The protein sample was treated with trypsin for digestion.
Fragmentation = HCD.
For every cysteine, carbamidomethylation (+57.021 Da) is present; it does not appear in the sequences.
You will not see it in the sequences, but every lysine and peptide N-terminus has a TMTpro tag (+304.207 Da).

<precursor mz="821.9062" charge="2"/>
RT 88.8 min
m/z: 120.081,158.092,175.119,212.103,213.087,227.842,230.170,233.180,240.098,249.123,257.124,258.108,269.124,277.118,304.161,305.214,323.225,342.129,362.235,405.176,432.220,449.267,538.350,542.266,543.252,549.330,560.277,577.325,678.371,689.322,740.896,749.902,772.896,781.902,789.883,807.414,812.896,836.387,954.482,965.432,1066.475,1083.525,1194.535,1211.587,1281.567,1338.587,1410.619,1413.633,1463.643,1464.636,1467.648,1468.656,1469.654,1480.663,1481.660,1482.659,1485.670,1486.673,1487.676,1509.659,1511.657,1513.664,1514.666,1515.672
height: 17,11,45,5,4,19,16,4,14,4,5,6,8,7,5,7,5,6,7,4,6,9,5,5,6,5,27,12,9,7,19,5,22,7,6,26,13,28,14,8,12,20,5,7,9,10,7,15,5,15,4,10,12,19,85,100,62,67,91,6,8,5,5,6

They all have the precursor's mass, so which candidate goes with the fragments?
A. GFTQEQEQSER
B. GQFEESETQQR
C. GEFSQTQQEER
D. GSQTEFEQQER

D fits best.

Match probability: 99%
Peaks accounted for: y1 (175.119), y2 (304.161), y3 (432.220), y4 (560.277), y5 (689.322), y6 (836.387), y7 (965.432), y8 (1066.475), y9 (1194.535), y10 (1281.567), b1 (362.235), b2 (449.267), b3 (577.325), b4 (678.371), b5 (807.414), b6 (954.482), b7 (1083.525), b8 (1211.587), y1-NH3 (158.092), y4-H2O (542.266), y4-NH3 (543.252), a3 (549.330), prec-H2O++ (812.896), int. FEQ (405.176), immonium F (120.081), tag ion (305.214)